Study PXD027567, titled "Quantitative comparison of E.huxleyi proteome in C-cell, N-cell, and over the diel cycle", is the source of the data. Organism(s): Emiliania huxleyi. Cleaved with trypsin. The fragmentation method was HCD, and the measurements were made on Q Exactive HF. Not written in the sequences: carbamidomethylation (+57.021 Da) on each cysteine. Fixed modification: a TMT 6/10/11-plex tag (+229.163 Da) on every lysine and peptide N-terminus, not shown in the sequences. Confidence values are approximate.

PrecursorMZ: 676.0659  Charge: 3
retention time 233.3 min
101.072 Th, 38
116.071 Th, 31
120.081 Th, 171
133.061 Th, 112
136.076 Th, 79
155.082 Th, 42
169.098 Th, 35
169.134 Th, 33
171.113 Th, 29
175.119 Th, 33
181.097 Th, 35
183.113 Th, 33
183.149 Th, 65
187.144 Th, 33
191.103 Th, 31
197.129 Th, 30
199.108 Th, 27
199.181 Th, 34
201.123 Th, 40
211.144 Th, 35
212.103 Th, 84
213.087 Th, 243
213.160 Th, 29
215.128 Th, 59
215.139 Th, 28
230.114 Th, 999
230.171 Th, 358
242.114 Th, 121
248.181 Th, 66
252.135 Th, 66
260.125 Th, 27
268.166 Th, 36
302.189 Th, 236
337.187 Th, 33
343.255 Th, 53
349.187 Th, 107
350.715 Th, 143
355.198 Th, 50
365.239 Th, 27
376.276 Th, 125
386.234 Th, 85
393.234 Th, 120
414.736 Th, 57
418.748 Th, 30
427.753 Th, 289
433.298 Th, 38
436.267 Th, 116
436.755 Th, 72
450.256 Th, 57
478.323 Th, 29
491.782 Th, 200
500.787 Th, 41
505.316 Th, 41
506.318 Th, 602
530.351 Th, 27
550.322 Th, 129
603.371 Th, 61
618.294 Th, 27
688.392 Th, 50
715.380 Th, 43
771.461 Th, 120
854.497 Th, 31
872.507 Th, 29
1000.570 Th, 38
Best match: YLPPATQVVLISATLPN - 0.99
PTMs: only the fixed ones; Calculated monoisotopic mass: 2025.1713 Da; Bond coverage: 8 of 16; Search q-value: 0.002; Protein: RNA helicase (EMIHUDRAFT_451926, R1BUL9); Location: 191-207; Species: Emiliania huxleyi; Stretches of unproven order: P4-A5, V8-L15
Marked peaks:
m/z 133.06: y1+
m/z 230.11: y2+
m/z 393.23: b1+
m/z 506.32: b2+
m/z 603.37: b3+
m/z 771.46: b5+
m/z 872.51: b6+
m/z 1000.57: b7+
m/z 212.10: y2-H2O+
m/z 213.09: y2-NH3+
m/z 854.50: b6-H2O+
m/z 365.24: a1+
m/z 478.32: a2+
m/z 169.10: internal-PA
m/z 183.11: internal-IS-H2O
m/z 183.15: internal-LP-CO
m/z 187.14: internal-TL-CO
m/z 197.13: internal-TL-H2O
m/z 201.12: internal-IS
m/z 211.14: internal-LP
m/z 213.16: internal-VL
m/z 215.14: internal-TL
m/z 242.11: internal-SAT-H2O
m/z 260.13: internal-SAT
m/z 101.07: imm Q
m/z 136.08: imm Y
m/z 230.17: cleaved tag